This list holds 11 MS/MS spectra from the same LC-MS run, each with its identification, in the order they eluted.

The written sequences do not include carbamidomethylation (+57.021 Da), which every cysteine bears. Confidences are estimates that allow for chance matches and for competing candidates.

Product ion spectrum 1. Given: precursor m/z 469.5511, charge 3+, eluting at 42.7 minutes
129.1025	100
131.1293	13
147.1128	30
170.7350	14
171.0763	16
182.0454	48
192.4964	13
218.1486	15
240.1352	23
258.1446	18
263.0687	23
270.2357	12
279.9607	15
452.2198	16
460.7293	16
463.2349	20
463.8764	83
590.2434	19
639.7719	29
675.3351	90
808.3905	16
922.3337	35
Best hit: KVEKPDNCCEK [probable]
Protein's organism: Saccharomyces cerevisiae
Explained peaks: 129.1025 = y1-H2O, 147.1128 = y1, 258.1446 = y2-H2O, 463.8764 = p-NH3^3, 590.2434 = y9^2, 639.7719 = y10^2, 922.3337 = y7

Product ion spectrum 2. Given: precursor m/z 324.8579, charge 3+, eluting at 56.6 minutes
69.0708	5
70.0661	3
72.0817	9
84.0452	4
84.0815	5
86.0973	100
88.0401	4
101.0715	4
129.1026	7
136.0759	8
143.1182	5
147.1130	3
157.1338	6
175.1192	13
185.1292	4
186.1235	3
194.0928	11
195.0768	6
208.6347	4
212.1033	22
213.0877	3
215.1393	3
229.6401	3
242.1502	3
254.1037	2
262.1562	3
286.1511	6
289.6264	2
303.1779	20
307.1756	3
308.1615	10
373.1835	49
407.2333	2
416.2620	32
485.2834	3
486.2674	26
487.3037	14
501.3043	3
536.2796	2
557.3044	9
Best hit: RTDIALQR [secure]
Protein's organism: Saccharomyces cerevisiae
Explained peaks: 84.0452 = immonium Q-NH3, 86.0973 = immonium L/I, 88.0401 = immonium D, 101.0715 = immonium Q, 157.1338 = int(IA-CO), 175.1192 = y1, 185.1292 = int(IA), 208.6347 = y3^2, 242.1502 = int(LQ), 286.1511 = y2-NH3, 303.1779 = y2, 373.1835 = b3, 416.2620 = y3, 486.2674 = b4, 487.3037 = y4, 557.3044 = b5

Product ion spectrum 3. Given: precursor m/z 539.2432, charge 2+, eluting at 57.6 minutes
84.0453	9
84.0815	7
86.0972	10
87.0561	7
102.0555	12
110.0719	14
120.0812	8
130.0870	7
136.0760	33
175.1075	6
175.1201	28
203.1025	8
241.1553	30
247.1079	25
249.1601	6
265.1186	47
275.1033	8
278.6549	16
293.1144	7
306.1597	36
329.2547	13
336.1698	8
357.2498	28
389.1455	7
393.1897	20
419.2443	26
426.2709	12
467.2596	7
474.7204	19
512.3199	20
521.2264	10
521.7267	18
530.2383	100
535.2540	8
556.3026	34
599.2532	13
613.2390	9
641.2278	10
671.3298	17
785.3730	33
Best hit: EYNDHIMR [secure]
Protein's organism: Saccharomyces cerevisiae
Explained peaks: 84.0453 = immonium E-H2O, 86.0972 = immonium L/I, 87.0561 = immonium N, 102.0555 = a1, 110.0719 = immonium H, 136.0760 = immonium Y, 175.1201 = y1, 265.1186 = a2, 275.1033 = b2-H2O, 278.6549 = y4^2, 293.1144 = b2, 306.1597 = y2, 336.1698 = y5^2, 389.1455 = b3-H2O, 393.1897 = y6^2, 419.2443 = y3, 474.7204 = y7^2, 530.2383 = p-H2O^2, 556.3026 = y4, 641.2278 = b5-H2O, 671.3298 = y5, 785.3730 = y6

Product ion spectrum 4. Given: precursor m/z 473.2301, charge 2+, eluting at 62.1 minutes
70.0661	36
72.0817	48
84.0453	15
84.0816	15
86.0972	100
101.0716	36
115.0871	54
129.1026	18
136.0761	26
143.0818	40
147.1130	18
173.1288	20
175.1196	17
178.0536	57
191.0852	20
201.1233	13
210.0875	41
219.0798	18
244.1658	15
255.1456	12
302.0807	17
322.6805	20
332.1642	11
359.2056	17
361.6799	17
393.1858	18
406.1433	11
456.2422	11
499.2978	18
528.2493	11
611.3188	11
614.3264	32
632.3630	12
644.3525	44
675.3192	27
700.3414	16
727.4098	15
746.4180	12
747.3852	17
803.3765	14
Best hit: AAQFM(ox)YAK [secure]
Protein's organism: Saccharomyces cerevisiae
Explained peaks: 84.0453 = immonium Q-NH3, 84.0816 = immonium K-NH3, 101.0716 = immonium Q, 115.0871 = a2, 129.1026 = y1-H2O, 136.0761 = immonium Y, 143.0818 = b2, 147.1130 = y1, 201.1233 = y2-NH3, 528.2493 = y4, 611.3188 = y5-CH4SO, 675.3192 = y5, 803.3765 = y6

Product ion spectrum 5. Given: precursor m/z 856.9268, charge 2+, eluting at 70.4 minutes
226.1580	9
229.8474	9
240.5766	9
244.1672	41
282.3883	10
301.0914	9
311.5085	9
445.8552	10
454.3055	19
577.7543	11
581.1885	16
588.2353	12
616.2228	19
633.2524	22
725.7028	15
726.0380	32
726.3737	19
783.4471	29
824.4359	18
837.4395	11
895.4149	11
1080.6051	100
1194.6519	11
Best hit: STTDNNPSINTNPLPK [probable]
Protein's organism: Saccharomyces cerevisiae
Explained peaks: 226.1580 = y2-H2O, 244.1672 = y2, 454.3055 = y4, 616.2228 = b6-NH3, 633.2524 = b6, 783.4471 = y7, 1080.6051 = y10, 1194.6519 = y11

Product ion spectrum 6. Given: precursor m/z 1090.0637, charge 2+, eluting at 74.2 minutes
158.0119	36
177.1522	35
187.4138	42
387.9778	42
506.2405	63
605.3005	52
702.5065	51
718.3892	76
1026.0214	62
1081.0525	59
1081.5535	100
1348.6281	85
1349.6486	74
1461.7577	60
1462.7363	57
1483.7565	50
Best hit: KYQNAIIVEDKEELETEK [probable]
Protein's organism: Saccharomyces cerevisiae
Explained peaks: 506.2405 = y4, 605.3005 = b5, 718.3892 = b6, 1026.0214 = y17^2, 1081.0525 = p-H2O^2, 1081.5535 = p-NH3^2, 1348.6281 = y11, 1461.7577 = y12

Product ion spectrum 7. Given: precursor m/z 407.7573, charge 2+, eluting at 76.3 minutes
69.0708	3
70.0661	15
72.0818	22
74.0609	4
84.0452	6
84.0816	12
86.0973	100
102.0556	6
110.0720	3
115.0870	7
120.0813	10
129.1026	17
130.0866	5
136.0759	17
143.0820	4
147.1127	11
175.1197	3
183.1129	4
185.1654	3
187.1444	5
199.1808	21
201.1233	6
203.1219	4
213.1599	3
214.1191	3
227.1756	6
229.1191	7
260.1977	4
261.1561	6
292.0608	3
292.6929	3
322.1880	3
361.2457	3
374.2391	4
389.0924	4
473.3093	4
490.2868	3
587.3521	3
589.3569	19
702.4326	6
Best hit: LDLVLNK [probable]
Explained peaks: 72.0818 = immonium V, 84.0816 = immonium K-NH3, 86.0973 = immonium L/I, 129.1026 = y1-H2O, 130.0866 = y1-NH3, 147.1127 = y1, 185.1654 = int(LV-CO), 201.1233 = a2, 213.1599 = int(LV), 229.1191 = b2, 261.1561 = y2, 374.2391 = y3, 473.3093 = y4

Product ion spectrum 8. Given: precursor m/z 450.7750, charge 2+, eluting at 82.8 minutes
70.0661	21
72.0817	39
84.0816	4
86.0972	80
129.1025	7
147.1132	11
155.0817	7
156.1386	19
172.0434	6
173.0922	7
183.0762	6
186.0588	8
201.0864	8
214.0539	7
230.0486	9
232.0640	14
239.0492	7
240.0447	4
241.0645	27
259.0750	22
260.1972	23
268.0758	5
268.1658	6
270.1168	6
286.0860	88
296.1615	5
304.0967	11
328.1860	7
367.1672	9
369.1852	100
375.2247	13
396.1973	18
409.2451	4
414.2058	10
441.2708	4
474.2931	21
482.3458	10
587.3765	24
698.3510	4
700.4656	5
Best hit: EAILVDIK [secure]
Protein's organism: Saccharomyces cerevisiae
Explained peaks: 72.0817 = immonium V, 84.0816 = immonium K-NH3, 86.0972 = immonium L/I, 129.1025 = y1-H2O, 147.1132 = y1, 173.0922 = a2, 183.0762 = b2-H2O, 201.0864 = b2, 260.1972 = y2, 296.1615 = b3-H2O, 328.1860 = int(LVD), 375.2247 = y3, 409.2451 = b4-H2O, 441.2708 = int(ILVD), 474.2931 = y4, 587.3765 = y5, 700.4656 = y6

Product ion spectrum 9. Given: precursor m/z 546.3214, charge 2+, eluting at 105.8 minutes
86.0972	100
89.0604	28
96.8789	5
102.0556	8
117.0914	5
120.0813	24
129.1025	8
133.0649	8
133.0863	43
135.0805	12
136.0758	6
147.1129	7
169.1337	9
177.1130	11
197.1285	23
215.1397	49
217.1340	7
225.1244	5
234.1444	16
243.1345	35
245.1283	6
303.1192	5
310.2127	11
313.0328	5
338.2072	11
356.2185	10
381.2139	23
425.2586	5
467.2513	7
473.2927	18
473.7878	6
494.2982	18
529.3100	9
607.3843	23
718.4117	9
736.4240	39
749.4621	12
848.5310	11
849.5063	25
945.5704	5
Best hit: ELIEILFSK [secure]
Protein's organism: Saccharomyces cerevisiae
Explained peaks: 86.0972 = immonium L/I, 102.0556 = a1, 120.0813 = immonium F, 129.1025 = y1-H2O, 147.1129 = y1, 215.1397 = a2, 225.1244 = b2-H2O, 234.1444 = y2, 243.1345 = b2, 338.2072 = b3-H2O, 356.2185 = b3, 381.2139 = y3, 425.2586 = y7^2, 467.2513 = b4-H2O, 494.2982 = y4, 607.3843 = y5, 718.4117 = y6-H2O, 736.4240 = y6, 849.5063 = y7, 945.5704 = y8-NH3

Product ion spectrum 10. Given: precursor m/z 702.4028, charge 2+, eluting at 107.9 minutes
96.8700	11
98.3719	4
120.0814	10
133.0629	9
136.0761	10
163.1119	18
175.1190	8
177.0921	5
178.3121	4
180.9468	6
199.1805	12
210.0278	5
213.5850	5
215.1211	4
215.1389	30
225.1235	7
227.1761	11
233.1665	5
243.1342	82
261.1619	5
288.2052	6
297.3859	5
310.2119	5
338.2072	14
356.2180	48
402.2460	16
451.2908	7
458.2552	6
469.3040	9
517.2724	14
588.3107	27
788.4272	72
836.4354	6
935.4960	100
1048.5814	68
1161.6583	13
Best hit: ELILFSLADNIR [secure]
Protein's organism: Saccharomyces cerevisiae
Explained peaks: 120.0814 = immonium F, 175.1190 = y1, 199.1805 = int(LI-CO), 215.1389 = a2, 225.1235 = b2-H2O, 227.1761 = int(LI), 233.1665 = int(LF-CO), 243.1342 = b2, 261.1619 = int(LF), 288.2052 = y2, 338.2072 = b3-H2O, 356.2180 = b3, 402.2460 = y3, 451.2908 = b4-H2O, 469.3040 = b4, 517.2724 = y4, 588.3107 = y5, 788.4272 = y7, 935.4960 = y8, 1048.5814 = y9, 1161.6583 = y10

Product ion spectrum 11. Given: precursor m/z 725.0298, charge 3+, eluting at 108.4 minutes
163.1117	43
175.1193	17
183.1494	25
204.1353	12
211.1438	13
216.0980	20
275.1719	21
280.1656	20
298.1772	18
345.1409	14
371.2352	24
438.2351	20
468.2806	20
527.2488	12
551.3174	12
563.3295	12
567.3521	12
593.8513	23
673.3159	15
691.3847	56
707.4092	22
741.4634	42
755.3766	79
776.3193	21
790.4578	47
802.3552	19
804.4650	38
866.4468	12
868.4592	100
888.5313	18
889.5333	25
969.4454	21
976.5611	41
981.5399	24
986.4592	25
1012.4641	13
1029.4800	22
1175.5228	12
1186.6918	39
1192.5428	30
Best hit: TNESLQELNYILGM(ox)LYAGK [probable]
Protein's organism: Saccharomyces cerevisiae
Explained peaks: 204.1353 = y2, 216.0980 = b2, 275.1719 = y3, 345.1409 = b3, 438.2351 = y4, 527.2488 = b5-H2O, 551.3174 = y5, 673.3159 = b6, 755.3766 = y7, 802.3552 = b7, 804.4650 = y8-CH4SO, 868.4592 = y8, 981.5399 = y9, 1012.4641 = b9-NH3, 1029.4800 = b9, 1175.5228 = b10-NH3, 1192.5428 = b10

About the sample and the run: The sample under study is from Saccharomyces cerevisiae. The study asks how nucleocytoplasmic shuttling of the yeast mRNA decay factor Xrn1, imported by the karyopherin Kap120 through two nuclear localization sequences, controls mRNA synthesis and decay. Proteomics runs profile the interactome of FLAG-tagged Xrn1 purified from yeast. Recorded for this sample: treatment: anti-FLAG pull-down (bait Xrn1-FLAG); extract: SDS-PAGE in-gel tryptic digest. Proteolytic enzyme: trypsin. Note that the data were acquired on Q Exactive with HCD fragmentation.